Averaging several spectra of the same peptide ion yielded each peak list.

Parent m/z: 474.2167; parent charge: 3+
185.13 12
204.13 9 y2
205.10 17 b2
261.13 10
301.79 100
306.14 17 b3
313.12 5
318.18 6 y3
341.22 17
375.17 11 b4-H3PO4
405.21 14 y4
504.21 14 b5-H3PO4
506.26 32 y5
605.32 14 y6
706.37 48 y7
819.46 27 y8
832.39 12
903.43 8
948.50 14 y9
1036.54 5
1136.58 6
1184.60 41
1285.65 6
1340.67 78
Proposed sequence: GFTS[Phospho]EITVTSNGK (prob. 0.70); GFT[Phospho]SEITVTSNGK (prob. 0.25)
These differ only in where the modification sits.
From protein: Phosphocarrier protein HPr (ptsH, P0AA04)

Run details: Sample species: Escherichia coli. Peptide fragmentation: HCD.